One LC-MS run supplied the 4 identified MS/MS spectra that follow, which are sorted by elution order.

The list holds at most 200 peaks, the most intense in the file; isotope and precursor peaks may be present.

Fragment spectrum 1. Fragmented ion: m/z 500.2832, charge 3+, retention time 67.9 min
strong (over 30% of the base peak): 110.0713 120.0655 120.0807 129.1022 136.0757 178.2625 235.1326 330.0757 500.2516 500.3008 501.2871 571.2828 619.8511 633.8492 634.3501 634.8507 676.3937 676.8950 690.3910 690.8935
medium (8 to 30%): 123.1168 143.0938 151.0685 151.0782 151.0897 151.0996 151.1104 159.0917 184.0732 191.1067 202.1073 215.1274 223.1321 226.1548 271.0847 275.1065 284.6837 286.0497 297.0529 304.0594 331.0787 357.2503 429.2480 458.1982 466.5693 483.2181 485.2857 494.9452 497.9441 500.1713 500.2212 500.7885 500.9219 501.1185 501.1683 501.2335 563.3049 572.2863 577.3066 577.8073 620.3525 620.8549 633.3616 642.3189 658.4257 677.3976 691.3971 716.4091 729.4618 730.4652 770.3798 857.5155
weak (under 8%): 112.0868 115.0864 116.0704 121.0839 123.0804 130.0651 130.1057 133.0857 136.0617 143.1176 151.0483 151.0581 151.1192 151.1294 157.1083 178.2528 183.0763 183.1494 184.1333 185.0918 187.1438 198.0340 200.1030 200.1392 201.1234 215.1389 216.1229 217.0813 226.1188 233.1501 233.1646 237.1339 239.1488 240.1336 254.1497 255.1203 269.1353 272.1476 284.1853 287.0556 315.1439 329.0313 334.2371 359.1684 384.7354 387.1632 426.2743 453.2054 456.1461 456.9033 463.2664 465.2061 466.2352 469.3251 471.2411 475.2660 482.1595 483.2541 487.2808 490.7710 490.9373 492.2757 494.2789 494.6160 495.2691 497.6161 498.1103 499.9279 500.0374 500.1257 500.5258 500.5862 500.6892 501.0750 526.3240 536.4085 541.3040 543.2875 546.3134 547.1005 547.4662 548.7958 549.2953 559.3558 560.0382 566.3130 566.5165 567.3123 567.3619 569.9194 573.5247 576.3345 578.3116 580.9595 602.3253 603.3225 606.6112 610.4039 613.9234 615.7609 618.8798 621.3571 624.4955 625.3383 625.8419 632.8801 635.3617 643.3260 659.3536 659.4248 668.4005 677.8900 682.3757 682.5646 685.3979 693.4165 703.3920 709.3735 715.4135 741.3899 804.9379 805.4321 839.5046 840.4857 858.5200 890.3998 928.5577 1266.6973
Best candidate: DRDAIAQAVRGLIT
Match probability: 99%
Elemental formula: C63H111N21O21 | Monoisotopic mass: 1497.8263 Da
Fragment assignments:
R-NH3 immonium	112.09
y1	120.07
y2-H2O	215.14
y2	233.15
a3	359.17
b3	387.16
b4	458.20
p-H2O+++	494.28
p-H2O+++ 13C	494.62
a5	543.29
b10++	548.80
b10++ 13C	549.30
y5	559.36
b5	571.28
b5 13C	572.29
b11++	577.31
b11++ 13C	577.81
b11++ 13C2	578.31
b12-NH3++	625.34
b12-NH3++ 13C	625.84
b12++	633.85
b12++ 13C	634.35
b12++ 13C2	634.85
b6	642.32
b6 13C	643.33
y6	658.43
y6 13C	659.42
b13++	690.39
b13++ 13C	690.89
b13++ 13C2	691.40
y7	729.46
y7 13C	730.47
b7	770.38
y8-H2O	839.50
y8-NH3	840.49
y8	857.52
y8 13C	858.52
y9	928.56
b12	1266.70

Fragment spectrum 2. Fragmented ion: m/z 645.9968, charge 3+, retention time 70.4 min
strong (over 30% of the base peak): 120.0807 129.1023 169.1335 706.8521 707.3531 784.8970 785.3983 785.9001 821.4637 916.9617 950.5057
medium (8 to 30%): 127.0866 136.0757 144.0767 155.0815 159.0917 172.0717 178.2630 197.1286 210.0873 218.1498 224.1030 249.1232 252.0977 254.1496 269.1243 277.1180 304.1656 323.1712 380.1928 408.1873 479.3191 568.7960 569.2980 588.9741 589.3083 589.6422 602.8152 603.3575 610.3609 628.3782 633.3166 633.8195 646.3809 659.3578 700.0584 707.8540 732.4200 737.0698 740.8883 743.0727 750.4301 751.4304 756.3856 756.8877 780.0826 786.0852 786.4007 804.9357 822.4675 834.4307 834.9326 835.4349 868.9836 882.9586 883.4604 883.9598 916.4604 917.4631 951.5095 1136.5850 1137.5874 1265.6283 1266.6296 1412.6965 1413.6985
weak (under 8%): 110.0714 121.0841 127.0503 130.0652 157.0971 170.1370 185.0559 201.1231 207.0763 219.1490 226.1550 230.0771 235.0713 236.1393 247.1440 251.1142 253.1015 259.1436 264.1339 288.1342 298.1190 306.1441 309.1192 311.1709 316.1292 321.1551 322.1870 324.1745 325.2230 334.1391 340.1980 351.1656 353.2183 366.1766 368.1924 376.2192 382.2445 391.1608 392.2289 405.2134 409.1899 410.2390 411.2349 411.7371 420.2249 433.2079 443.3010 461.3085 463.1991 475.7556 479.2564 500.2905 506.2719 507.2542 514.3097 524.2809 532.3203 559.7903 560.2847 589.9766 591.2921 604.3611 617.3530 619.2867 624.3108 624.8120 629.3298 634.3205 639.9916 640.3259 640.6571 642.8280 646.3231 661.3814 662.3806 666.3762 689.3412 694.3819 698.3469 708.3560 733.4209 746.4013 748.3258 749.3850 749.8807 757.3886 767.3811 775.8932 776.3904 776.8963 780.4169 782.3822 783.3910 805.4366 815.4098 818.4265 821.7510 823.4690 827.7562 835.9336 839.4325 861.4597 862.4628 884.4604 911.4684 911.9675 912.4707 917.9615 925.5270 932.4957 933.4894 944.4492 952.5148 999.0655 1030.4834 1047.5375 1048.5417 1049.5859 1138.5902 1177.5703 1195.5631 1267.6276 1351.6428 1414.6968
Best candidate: NGPVGVFEWEAFARGTKA
Match probability: 99%
Elemental formula: C89H130N24O25 | Monoisotopic mass: 1934.9639 Da
Fragment assignments:
F immonium	120.08
F immonium 13C	121.08
int GP-CO	127.09
int VG-CO	129.10
a2	144.08
int GP	155.08
int VG	157.10
W immonium	159.09
int PV-CO	169.13
int PV-CO 13C	170.14
b2	172.07
int PV	197.13
y2-NH3	201.12
y2	218.15
int VF-CO	219.15
int VF	247.14
int FE-CO	249.12
b3-H2O	251.11
b3-NH3	252.10
b3-NH3 13C	253.10
int GPV	254.15
b3	269.12
int FE	277.12
int EW-CO	288.13
int EW-H2O	298.12
int GVF	304.17
int GPVG	311.17
int EW	316.13
a4	340.20
b4-NH3	351.17
int PVGV	353.22
b4	368.19
y4	376.22
b5-NH3	408.19
b5-NH3 13C	409.19
y8++	411.23
y8++ 13C	411.74
int GVFE	433.21
int FEW	463.20
y9++	475.76
int PVGVF	500.29
b6-H2O	506.27
b6-NH3	507.25
y5-H2O	514.31
b6	524.28
y5	532.32
y10-H2O++	559.79
y10-NH3++	560.28
y10++	568.80
y10++ 13C	569.30
y16+++	588.97
y16+++ 13C	589.31
y16+++ 13C2	589.64
y16+++ 13C3	589.98
y6	603.36
y6 13C	604.36
y11-H2O++	624.31
y11-H2O++ 13C	624.81
int PVGVFE	629.33
y11++	633.32
y11++ 13C	633.82
y11++ 13C2	634.32
p-H2O+++	639.99
p-NH3+++	640.33
p-NH3+++ 13C	640.66
y12++	706.85
y12++ 13C	707.35
y12++ 13C2	707.85
y12++ 13C3	708.36
y7-H2O	732.42
y7-H2O 13C	733.42
y7	750.43
y7 13C	751.43
y13++	756.39
y13++ 13C	756.89
y13++ 13C2	757.39
y14-H2O++	775.89
y14-NH3++	776.39
y14-NH3++ 13C	776.90
b8-H2O	782.38
b8-H2O 13C	783.39
y14++	784.90
y14++ 13C	785.40
y14++ 13C2	785.90
y14++ 13C3	786.40
y8	821.46
y8 13C	822.47
y8 13C2	823.47
y15++	834.43
y15++ 13C	834.93
y15++ 13C2	835.43
y15++ 13C3	835.93
y16++	882.96
y16++ 13C	883.46
y16++ 13C2	883.96
y16++ 13C3	884.46
y17++	911.47
y17++ 13C	911.97
y17++ 13C2	912.47
y9-H2O	932.50
y9	950.51
y9 13C	951.51
y9 13C2	952.51
y10	1136.59
y10 13C	1137.59
y10 13C2	1138.59
y11	1265.63
y11 13C	1266.63
y11 13C2	1267.63
y12	1412.70
y12 13C	1413.70
y12 13C2	1414.70

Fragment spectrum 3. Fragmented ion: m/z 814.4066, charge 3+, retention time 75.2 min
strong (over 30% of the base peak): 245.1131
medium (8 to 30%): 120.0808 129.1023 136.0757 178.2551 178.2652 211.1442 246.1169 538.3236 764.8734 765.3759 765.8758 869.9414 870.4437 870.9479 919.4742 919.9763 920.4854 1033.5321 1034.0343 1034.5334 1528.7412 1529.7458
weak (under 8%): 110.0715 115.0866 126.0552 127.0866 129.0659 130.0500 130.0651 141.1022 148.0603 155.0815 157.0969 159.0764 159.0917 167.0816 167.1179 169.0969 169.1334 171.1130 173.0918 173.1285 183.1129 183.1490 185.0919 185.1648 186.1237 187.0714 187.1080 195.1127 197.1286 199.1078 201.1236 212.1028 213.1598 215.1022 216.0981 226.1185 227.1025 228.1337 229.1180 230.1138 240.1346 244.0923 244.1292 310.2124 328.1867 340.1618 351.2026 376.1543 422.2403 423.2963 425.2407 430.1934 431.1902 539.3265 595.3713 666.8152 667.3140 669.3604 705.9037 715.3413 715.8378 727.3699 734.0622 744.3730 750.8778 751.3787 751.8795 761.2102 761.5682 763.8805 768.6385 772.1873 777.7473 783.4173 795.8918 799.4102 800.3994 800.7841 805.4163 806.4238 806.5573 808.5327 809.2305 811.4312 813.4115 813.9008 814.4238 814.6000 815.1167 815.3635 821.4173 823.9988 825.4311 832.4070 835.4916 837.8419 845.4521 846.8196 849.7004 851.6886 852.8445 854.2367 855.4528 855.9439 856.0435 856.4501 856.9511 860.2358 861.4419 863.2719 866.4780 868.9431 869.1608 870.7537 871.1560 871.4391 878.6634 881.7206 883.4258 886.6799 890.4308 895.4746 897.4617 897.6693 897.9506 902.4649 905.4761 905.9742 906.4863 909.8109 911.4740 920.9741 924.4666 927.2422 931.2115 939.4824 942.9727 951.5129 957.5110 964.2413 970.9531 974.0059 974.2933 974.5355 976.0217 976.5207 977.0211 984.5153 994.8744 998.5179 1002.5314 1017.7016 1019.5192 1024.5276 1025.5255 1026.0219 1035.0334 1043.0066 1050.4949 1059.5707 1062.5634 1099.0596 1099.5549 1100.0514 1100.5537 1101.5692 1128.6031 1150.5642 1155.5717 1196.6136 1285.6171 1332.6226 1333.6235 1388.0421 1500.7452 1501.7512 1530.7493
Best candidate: KDADSTEFRPNAPVPLVIDMPE
Match probability: 90%
Elemental formula: C107H169N27O36S | Monoisotopic mass: 2440.1944 Da
Fragment assignments:
F immonium	120.08
y1-H2O	130.05
int AP-CO	141.10
y1	148.06
int DA-CO	159.08
int AP	169.10
int PV-CO	169.13
int PL-CO	183.15
int LV-CO	185.16
int DA	187.07
int PV	197.13
int ID-CO	201.12
int PL	211.14
int PN	212.10
int LV	213.16
b2-H2O	226.12
b2-NH3	227.10
int ID	229.12
b2	244.13
y2	245.11
y2 13C	246.12
int VPL	310.21
int VID	328.19
y3	376.15
int PLVI	423.30
b4	430.19
int PLVID	538.32
int PLVID 13C	539.33
b12++	666.82
b12++ 13C	667.31
int PLVIDM	669.36
b13++	715.34
b13++ 13C	715.84
b14++	764.87
b14++ 13C	765.38
b14++ 13C2	765.88
b16++	869.94
b16++ 13C	870.44
b16++ 13C2	870.95
b17++	919.47
b17++ 13C	919.98
b17++ 13C2	920.49
b18++	976.02
b18++ 13C	976.52
b18++ 13C2	977.02
b19-H2O++	1024.53
b19++	1033.53
b19++ 13C	1034.03
b19++ 13C2	1034.53
b19++ 13C3	1035.03
b9	1050.49
b20++	1099.06
b20++ 13C	1099.55
b20++ 13C2	1100.05
b20++ 13C3	1100.55
b12	1332.62
b12 13C	1333.62
a14	1500.75
a14 13C	1501.75
b14	1528.74
b14 13C	1529.75
b14 13C2	1530.75

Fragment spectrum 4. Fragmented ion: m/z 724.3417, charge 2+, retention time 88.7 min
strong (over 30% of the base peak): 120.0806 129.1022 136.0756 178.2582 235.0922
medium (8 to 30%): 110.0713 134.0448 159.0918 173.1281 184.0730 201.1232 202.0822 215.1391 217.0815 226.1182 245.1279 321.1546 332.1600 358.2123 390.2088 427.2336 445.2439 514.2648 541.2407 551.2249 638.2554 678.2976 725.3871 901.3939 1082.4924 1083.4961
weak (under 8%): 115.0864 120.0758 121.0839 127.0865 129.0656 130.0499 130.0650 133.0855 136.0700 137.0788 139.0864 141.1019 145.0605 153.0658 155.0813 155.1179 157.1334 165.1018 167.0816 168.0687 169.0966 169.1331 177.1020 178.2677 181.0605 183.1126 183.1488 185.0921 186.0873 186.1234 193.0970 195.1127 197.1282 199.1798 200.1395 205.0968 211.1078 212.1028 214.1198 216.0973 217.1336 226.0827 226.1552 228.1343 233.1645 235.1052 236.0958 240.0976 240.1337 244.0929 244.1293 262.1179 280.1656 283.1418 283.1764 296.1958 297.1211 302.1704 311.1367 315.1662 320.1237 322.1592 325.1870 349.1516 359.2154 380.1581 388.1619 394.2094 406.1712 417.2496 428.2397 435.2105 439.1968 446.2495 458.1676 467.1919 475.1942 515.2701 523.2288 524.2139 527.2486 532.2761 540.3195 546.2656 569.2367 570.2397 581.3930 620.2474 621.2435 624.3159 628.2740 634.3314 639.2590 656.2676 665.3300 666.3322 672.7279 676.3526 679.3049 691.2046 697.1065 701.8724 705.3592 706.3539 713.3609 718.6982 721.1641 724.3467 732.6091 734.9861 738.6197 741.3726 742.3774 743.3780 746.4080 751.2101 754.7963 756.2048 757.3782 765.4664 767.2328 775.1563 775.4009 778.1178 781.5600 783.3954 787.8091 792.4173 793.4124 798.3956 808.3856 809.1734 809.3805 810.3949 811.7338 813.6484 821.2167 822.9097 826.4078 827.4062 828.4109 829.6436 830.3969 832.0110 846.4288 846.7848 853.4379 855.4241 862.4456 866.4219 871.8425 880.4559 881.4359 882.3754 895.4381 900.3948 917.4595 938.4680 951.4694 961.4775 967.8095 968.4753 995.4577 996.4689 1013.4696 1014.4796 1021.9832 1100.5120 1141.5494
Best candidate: SGGFGYSPFLSITD
Match probability: 99%
Elemental formula: C67H94N14O22 | Monoisotopic mass: 1446.6667 Da
Fragment assignments:
F immonium	120.08
F immonium 13C	121.08
y1	134.04
Y immonium	136.08
Y immonium 13C	137.08
b2	145.06
b3-H2O	184.07
b3	202.08
y2-H2O	217.08
y2	235.09
y2 13C	236.10
int GGF	262.12
int SIT	302.17
a4	321.15
a4 13C	322.16
int SPF	332.16
b4	349.15
int PFL	358.21
int PFL 13C	359.22
b5-H2O	388.16
b5	406.17
y4	435.21
int SPFL	445.24
int SPFL 13C	446.25
a6	541.24
b6-H2O	551.22
b6	569.24
b6 13C	570.24
a7	628.27
b7-H2O	638.26
b7-H2O 13C	639.26
b7	656.27
y7	792.42
b9-H2O	882.38
b9	900.39
b9 13C	901.39
b10-H2O	995.46
b10-H2O 13C	996.47
b10	1013.47
b10 13C	1014.48
b11-H2O	1082.49
b11-H2O 13C	1083.50
b11	1100.51

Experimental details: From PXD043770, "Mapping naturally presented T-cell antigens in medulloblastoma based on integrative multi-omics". Sample origin: Homo sapiens. Sample conditions: material: brain tumor tissue; clinical group: medulloblastoma; extract: HLA class II immunoprecipitation (Tü39 and L243). A protease was not used on the sample before the peptides were measured. MS instrument: Orbitrap Fusion Lumos | fragmentation: HCD.